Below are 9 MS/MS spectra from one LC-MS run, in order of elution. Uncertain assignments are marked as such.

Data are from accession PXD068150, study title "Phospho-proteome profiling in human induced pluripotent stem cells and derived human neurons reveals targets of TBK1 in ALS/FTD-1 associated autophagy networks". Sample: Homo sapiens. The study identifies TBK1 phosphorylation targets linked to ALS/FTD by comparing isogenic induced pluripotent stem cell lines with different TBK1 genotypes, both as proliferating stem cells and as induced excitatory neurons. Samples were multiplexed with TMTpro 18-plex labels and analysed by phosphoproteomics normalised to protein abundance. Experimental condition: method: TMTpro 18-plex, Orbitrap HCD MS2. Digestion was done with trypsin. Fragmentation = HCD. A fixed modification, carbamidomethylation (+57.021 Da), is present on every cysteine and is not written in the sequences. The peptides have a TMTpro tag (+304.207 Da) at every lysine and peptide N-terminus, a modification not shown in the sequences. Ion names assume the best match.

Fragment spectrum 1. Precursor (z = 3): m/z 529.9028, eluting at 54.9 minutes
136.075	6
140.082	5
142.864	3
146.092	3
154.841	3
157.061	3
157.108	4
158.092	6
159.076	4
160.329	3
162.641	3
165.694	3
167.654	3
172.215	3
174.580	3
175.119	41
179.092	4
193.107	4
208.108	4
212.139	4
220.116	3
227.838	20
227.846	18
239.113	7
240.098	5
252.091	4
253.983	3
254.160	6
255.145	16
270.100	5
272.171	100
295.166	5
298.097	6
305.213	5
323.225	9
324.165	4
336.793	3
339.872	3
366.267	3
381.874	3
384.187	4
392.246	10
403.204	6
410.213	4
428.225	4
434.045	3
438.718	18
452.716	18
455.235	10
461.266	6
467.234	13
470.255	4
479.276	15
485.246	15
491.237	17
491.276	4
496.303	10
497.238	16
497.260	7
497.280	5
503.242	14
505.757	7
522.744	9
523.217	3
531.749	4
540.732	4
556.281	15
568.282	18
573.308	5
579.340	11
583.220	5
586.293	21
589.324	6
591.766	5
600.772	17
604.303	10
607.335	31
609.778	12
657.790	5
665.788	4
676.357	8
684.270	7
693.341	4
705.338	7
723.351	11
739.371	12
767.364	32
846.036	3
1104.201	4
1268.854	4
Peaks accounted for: 175.119: y1+; 272.171: y2+; 583.220: y5+; 684.270: y6+; 392.246: b1+; 479.276: b2+; 607.335: b3+; 767.364: b4+; 452.716: b5++; 503.242: b6++; 531.749: b7++; 157.108: y1-H2O+; 158.092: y1-NH3+; 254.160: y2-H2O+; 255.145: y2-NH3+; 428.225: y4-H3PO4+; 485.246: y5-H3PO4+; 586.293: y6-H3PO4+; 723.351: y7-H3PO4+; 461.266: b2-H2O+; 589.324: b3-H2O+; 522.744: b7-H2O++; 609.778: b9-H3PO4++; 579.340: a3+; 739.371: a4+; 497.238: parent-H3PO4+++; 159.076: int(TG); 239.113: int(HT); 270.100: int(CH-CO); 298.097: int(CH); 305.213: intact tag
Rank 1: SSQCHTGSS(+79.97)PR [probable]
Calculated mass: 1586.6833 Da
Error: +2.1 ppm
Protein: NF-kappa-B-repressing factor (NKRF, O15226)
Species: Homo sapiens
Precursor neutral mass: 1586.687 Da

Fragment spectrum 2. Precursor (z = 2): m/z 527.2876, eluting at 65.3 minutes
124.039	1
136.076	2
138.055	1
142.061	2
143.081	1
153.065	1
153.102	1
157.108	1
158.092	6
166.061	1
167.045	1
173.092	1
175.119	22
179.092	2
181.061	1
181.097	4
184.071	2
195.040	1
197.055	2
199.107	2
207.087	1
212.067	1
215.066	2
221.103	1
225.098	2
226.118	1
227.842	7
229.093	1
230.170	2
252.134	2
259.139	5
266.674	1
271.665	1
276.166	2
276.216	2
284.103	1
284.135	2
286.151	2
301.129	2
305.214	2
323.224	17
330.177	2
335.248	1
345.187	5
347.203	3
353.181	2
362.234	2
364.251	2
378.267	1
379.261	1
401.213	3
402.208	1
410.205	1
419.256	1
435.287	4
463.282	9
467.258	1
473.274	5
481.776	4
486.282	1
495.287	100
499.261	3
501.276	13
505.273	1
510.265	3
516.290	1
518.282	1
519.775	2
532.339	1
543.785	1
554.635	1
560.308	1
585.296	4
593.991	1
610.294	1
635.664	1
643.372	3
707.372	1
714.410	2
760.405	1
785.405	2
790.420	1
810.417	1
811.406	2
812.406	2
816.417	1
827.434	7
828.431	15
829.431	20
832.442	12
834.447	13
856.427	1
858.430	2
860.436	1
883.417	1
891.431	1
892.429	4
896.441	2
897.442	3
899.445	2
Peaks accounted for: 175.119: y1+; 276.166: y2+; 347.203: y3+; 362.234: b1+; 463.282: b2+; 707.372: b4+; 157.108: y1-H2O+; 158.092: y1-NH3+; 259.139: y2-NH3+; 330.177: y3-NH3+; 643.372: b4-CH4SO+; 714.410: b5-CH4SO+; 435.287: a2+; 532.339: a3+; 495.287: parent-CH4SO++; 518.282: parent-H2O++; 305.214: intact tag
Rank 1: GTPM(+15.99)ATR [probable]
Calculated mass: 1052.5609 Da
Error: -0.3 ppm
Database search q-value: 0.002
Protein: Nuclear pore complex protein Nup133 (NUP133, Q8WUM0)
Species: Homo sapiens
Precursor neutral mass: 1052.561 Da

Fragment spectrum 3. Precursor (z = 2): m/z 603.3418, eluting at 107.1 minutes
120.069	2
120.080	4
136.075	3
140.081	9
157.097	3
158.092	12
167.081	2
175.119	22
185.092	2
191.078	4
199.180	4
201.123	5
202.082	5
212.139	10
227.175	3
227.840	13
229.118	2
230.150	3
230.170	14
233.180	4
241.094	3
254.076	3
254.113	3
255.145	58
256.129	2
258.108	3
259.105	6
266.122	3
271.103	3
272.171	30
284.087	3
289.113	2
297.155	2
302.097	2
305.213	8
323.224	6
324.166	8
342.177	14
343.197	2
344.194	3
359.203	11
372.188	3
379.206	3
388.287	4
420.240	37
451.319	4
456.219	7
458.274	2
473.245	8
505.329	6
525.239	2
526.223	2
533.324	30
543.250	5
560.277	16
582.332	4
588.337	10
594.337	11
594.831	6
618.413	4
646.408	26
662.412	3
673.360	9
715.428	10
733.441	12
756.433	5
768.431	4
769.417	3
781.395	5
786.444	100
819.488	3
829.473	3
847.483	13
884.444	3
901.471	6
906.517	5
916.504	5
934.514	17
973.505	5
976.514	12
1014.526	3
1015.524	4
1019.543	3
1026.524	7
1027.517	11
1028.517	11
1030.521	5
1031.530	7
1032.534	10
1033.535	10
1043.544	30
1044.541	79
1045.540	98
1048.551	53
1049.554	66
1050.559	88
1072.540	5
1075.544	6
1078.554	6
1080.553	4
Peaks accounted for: 175.119: y1+; 272.171: y2+; 359.203: y3+; 473.245: y4+; 560.277: y5+; 673.360: y6+; 786.444: y7+; 420.240: b1+; 533.324: b2+; 646.408: b3+; 733.441: b4+; 847.483: b5+; 934.514: b6+; 158.092: y1-NH3+; 255.145: y2-NH3+; 342.177: y3-NH3+; 456.219: y4-NH3+; 543.250: y5-NH3+; 768.431: y7-H2O+; 769.417: y7-NH3+; 715.428: b4-H2O+; 829.473: b5-H2O+; 916.504: b6-H2O+; 505.329: a2+; 618.413: a3+; 819.488: a5+; 906.517: a6+; 594.337: parent-H2O++; 594.831: parent-NH3++; 271.103: int(SNS-H2O); 289.113: int(SNS); 305.213: intact tag
Rank 1: DLISNSPR [secure]
Calculated mass: 1204.6736 Da
Error: -3.8 ppm
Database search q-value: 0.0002
Protein: DNA-directed RNA polymerase II subunit RPB3 (POLR2C, P19387)
Species: Homo sapiens
Precursor neutral mass: 1204.669 Da

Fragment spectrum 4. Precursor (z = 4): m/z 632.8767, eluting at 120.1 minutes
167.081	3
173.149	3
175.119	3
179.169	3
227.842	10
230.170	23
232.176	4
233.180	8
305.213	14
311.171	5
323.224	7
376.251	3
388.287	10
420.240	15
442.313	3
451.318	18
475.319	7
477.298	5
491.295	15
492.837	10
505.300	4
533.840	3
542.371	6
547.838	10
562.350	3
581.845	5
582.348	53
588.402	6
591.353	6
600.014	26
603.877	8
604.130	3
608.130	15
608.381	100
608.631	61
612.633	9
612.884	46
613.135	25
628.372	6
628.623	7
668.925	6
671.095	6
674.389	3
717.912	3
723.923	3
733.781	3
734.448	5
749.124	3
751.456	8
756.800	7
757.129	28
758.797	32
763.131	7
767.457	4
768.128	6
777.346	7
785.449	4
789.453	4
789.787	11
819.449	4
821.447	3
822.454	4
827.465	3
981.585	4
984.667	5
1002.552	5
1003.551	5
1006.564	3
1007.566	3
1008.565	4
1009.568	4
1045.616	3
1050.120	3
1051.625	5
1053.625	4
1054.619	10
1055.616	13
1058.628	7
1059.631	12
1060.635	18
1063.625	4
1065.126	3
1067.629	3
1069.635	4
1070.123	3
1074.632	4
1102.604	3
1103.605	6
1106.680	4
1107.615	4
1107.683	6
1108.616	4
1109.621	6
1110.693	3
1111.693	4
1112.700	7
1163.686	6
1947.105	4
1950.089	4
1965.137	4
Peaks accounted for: 451.318: y1+; 442.313: y2++; 984.667: y3+; 492.837: y3++; 542.371: y4++; 717.912: y7++; 420.240: b1+; 981.585: b3+; 491.295: b3++; 547.838: b4++; 668.925: y7-H3PO4++; 1163.686: b5-H3PO4+; 582.348: b5-H3PO4++; 674.389: b7-H3PO4++; 723.923: b8-H3PO4++; 608.381: parent-H3PO4++++; 628.372: parent-H2O++++; 628.623: parent-NH3++++; 305.213: intact tag; 608.631: parent-H3PO4++++ M+1
Rank 1: DKEIS(+79.97)PSVTKK [probable]
Calculated mass: 2527.4769 Da
Error: +0.3 ppm
Protein: RING1 and YY1-binding protein (RYBP, Q8N488)
Species: Homo sapiens
Precursor neutral mass: 2527.478 Da

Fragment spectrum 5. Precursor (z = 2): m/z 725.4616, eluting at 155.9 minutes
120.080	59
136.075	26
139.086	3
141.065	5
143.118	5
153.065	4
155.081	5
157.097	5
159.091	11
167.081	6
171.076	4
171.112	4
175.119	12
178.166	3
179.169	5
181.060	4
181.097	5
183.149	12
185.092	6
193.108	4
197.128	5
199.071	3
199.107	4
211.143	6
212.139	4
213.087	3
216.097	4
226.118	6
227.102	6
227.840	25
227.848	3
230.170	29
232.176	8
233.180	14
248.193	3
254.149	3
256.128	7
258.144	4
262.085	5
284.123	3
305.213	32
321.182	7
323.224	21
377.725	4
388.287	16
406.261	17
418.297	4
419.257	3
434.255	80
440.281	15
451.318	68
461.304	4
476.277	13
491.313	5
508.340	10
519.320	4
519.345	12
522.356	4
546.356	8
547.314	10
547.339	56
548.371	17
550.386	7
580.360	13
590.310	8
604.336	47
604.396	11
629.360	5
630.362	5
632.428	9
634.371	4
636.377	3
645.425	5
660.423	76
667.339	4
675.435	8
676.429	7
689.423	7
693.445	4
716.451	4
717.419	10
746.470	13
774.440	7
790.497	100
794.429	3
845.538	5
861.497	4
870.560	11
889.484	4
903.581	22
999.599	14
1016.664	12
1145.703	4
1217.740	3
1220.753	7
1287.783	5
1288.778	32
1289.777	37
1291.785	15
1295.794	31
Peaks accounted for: 451.318: y1+; 580.360: y2+; 693.445: y3+; 790.497: y4+; 903.581: y5+; 418.297: b1+; 547.339: b2+; 660.423: b3+; 870.560: b5+; 999.599: b6+; 675.435: y3-H2O+; 519.345: a2+; 632.428: a3+; 716.451: parent-H2O++; 305.213: intact tag
Rank 1: IEIPLEK [favoured]; else ELIPELK [outside chance]
Precursor neutral mass: 1448.909 Da

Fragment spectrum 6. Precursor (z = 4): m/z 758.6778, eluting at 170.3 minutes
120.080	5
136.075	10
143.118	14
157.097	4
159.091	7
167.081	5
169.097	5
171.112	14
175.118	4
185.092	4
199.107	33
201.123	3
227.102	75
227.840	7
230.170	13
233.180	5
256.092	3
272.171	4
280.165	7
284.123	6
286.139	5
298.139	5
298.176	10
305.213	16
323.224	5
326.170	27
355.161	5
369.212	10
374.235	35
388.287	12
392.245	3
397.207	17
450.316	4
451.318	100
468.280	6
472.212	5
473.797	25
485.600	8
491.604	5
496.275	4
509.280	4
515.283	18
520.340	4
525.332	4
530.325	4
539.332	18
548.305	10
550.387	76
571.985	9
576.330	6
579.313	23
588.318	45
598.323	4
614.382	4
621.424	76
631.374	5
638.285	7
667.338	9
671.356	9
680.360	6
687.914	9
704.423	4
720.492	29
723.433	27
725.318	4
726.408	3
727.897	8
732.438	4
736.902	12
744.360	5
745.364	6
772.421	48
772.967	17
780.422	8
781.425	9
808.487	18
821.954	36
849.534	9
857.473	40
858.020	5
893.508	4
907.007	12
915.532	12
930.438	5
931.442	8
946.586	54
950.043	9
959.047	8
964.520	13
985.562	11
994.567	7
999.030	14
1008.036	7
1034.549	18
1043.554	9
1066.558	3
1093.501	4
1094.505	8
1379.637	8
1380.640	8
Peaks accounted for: 451.318: y1+; 550.387: y2+; 621.424: y3+; 720.492: y4+; 849.534: y5+; 946.586: y6+; 473.797: y6++; 472.212: b1+; 588.318: b5++; 680.360: b7++; 736.902: b8++; 772.421: b9++; 821.954: b10++; 857.473: b11++; 907.007: b12++; 964.520: b13++; 1008.036: b14++; 1043.554: b15++; 638.285: b3-H2O+; 725.318: b4-H2O+; 539.332: b5-H3PO4++; 579.313: b5-H2O++; 631.374: b7-H3PO4++; 671.356: b7-H2O++; 687.914: b8-H3PO4++; 727.897: b8-H2O++; 723.433: b9-H3PO4++; 772.967: b10-H3PO4++; 808.487: b11-H3PO4++; 858.020: b12-H3PO4++; 915.532: b13-H3PO4++; 959.047: b14-H3PO4++; 999.030: b14-H2O++; 994.567: b15-H3PO4++; 1034.549: b15-H2O++; 143.118: int(AV-CO); 157.097: int(PS-CO); 167.081: int(PS-H2O); 169.097: int(AP); 171.112: int(AV); 185.092: int(PS); 199.107: int(PE-CO); 201.123: int(SL); 227.102: int(PE); 280.165: int(PSL-H2O); 286.139: int(AVD); 298.139: int(APE); 298.176: int(PSL); 326.170: int(PEV); 369.212: int(PSLA); 397.207: int(APEV); 468.280: int(PSLAV); 496.275: int(PEVAV); 520.340: int(SK); 704.423: int(PSSK); 305.213: intact tag
Rank 1: S(+79.97)PSSKPSLAVAVDSAPEVAVK [probable]
Calculated mass: 3030.6824 Da
Error: -0.1 ppm
Protein: Pre-mRNA-processing factor 17 (CDC40, O60508)
Species: Homo sapiens
Precursor neutral mass: 3030.682 Da

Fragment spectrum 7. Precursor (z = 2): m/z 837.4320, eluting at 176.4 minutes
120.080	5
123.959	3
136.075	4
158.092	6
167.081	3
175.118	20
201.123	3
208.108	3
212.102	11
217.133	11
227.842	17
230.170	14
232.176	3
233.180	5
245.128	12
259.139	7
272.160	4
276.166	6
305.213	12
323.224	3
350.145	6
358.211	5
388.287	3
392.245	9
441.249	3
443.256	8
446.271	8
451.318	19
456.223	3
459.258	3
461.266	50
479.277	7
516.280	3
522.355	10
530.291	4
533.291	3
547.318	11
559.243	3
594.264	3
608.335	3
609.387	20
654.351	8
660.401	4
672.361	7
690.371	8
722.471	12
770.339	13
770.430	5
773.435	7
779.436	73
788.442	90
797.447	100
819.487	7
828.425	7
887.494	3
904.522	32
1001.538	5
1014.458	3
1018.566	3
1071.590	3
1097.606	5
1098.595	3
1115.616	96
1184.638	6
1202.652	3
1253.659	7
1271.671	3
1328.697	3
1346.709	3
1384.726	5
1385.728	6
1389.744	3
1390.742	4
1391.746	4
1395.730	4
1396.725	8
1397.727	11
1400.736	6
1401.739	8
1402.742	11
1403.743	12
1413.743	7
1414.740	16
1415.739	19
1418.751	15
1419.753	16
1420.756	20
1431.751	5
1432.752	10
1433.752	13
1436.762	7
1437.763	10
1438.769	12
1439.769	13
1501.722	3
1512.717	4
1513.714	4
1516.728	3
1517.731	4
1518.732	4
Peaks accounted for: 175.118: y1+; 276.166: y2+; 446.271: y4+; 547.318: y5+; 660.401: y6+; 904.522: y8+; 1018.566: y9+; 1115.616: y10+; 392.245: b1+; 559.243: b2+; 770.339: b4+; 1014.458: b6+; 158.092: y1-NH3+; 259.139: y2-NH3+; 530.291: y5-NH3+; 887.494: y8-NH3+; 1001.538: y9-NH3+; 1097.606: y10-H2O+; 1098.595: y10-NH3+; 1184.638: y11-H3PO4+; 461.266: b2-H3PO4+; 672.361: b4-H3PO4+; 788.442: parent-H3PO4++; 828.425: parent-H2O++; 272.160: int(ITG); 358.211: int(PFI); 456.223: int(PNPF); 459.258: int(PFIT); 516.280: int(PFITG); 120.080: immonium F; 305.213: intact tag
Rank 1: SS(+79.97)PNPFITGLTR [secure]
Calculated mass: 1672.8510 Da
Error: -0.9 ppm
Protein: Synaptojanin-1 (SYNJ1, O43426)
Species: Homo sapiens
Precursor neutral mass: 1672.849 Da

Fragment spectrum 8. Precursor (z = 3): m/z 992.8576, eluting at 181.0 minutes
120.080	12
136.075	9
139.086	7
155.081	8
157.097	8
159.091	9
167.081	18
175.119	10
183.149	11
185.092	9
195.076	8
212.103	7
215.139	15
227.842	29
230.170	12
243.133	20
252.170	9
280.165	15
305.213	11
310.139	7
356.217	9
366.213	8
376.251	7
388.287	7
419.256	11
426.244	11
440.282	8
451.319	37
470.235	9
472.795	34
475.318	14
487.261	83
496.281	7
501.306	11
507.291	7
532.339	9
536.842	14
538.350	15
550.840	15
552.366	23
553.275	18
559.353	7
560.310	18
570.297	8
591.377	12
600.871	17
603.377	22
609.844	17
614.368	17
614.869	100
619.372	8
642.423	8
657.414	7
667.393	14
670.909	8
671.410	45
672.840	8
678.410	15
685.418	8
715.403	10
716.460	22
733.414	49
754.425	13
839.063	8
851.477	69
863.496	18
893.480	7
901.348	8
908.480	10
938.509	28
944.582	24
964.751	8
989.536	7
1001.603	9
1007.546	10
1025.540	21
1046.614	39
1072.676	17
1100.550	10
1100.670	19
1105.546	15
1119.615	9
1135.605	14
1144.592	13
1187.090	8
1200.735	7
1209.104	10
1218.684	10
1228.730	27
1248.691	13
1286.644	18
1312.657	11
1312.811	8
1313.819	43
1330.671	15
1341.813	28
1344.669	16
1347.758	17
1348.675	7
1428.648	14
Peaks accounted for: 451.319: y1+; 538.350: y2+; 1144.592: y8+; 376.251: b1+; 475.318: b2+; 603.377: b3+; 716.460: b4+; 863.496: b5+; 1119.615: b7+; 1218.684: b8+; 591.377: y3-H2O+; 678.410: y4-H3PO4+; 1046.614: y8-H3PO4+; 305.213: intact tag
Rank 1: AVQLM(+15.99)QQVASNGATLPSALS(+79.97)ASK [probable]
Calculated mass: 2975.5648 Da
Error: -4.6 ppm
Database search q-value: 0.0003
Protein: BAR/IMD domain-containing adapter protein 2 (BAIAP2, Q9UQB8)
Species: Homo sapiens
Precursor neutral mass: 2975.551 Da

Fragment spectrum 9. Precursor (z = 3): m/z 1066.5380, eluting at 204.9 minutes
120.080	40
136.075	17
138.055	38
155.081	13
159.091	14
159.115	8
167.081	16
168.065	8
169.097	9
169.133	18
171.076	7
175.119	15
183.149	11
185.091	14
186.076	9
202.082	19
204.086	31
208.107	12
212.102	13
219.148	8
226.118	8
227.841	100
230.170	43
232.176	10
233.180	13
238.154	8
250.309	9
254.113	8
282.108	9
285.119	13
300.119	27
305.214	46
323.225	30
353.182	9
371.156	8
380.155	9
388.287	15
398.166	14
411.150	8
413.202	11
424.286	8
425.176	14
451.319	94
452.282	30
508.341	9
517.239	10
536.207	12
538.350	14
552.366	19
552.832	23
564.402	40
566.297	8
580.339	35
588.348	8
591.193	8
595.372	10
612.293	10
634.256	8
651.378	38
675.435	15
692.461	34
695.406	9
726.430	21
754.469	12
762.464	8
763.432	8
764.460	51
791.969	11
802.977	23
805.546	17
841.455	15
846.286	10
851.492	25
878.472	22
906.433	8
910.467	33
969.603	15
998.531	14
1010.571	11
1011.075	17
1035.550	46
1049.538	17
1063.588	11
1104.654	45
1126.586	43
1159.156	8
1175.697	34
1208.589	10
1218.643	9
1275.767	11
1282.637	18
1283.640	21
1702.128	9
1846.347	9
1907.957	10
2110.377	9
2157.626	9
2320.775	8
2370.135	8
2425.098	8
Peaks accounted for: 451.319: y1+; 564.402: y2+; 692.461: y3+; 805.546: y4+; 1104.654: y7+; 552.832: y7++; 1175.697: y8+; 588.348: y8++; 452.282: b1+; 580.339: b2+; 651.378: b3+; 764.460: b4+; 851.492: b5+; 998.531: b6+; 1126.586: b7+; 675.435: y3-NH3+; 1282.637: b9-H3PO4+; 424.286: a1+; 282.108: int(PSD-H2O); 300.119: int(PSD); 371.156: int(APSD); 413.202: int(PSDI); 120.080: immonium F; 305.214: intact tag; 1283.640: b9-H3PO4+ M+1
Rank 1: FQALSM(+15.99)QSS(+79.97)PNGQFVAPSDIQLK [favoured]; else FQALSM(+15.99)QS(+79.97)SPNGQFVAPSDIQLK [outside chance]
Protein: Zinc finger MYM-type protein 2 (ZMYM2, Q9UBW7)
Species: Homo sapiens
Precursor neutral mass: 3196.592 Da